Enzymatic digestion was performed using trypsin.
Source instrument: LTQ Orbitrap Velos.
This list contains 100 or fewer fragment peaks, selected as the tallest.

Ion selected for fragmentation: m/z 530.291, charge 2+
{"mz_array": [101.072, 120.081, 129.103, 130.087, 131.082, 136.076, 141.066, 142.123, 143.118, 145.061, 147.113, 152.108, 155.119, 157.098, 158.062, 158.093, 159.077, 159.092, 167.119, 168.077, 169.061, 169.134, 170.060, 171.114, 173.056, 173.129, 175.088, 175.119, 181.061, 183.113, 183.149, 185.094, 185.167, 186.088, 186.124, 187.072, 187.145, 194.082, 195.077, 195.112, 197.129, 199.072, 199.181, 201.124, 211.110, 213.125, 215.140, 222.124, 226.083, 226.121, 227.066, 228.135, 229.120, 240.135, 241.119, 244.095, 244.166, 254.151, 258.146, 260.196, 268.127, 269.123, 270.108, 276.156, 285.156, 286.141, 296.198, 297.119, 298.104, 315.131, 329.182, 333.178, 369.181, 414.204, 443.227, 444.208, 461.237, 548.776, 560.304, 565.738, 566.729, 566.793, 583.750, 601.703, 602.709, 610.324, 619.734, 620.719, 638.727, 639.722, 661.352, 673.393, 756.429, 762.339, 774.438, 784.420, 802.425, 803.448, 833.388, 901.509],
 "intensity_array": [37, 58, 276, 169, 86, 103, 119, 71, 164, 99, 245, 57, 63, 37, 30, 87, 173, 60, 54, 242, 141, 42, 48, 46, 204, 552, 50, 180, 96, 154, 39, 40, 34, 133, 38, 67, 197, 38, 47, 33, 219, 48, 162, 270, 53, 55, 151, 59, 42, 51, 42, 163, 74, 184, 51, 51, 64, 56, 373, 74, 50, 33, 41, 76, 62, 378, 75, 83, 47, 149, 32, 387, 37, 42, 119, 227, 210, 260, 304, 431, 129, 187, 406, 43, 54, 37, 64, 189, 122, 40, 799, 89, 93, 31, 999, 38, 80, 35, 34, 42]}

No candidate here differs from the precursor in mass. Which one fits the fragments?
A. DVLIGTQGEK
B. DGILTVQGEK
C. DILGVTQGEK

DGILTVQGEK, candidate B.

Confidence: very strong, 99%
Peak annotations: 147.11: y(1), 276.16: y(2), 333.18: y(3), 461.24: y(4), 560.30: y(5), 661.35: y(6), 774.44: y(7), 173.06: b(2), 286.14: b(3), 784.42: b(8), 129.10: y(1)-H2O, 130.09: y(1)-NH3, 443.23: y(4)-H2O, 444.21: y(4)-NH3, 756.43: y(7)-H2O, 268.13: b(3)-H2O, 145.06: a(2), 258.15: a(3), 285.16: int. VQG, 297.12: int. QGE-H2O, 315.13: int. QGE, 329.18: int. TVQ, 101.07: immonium Q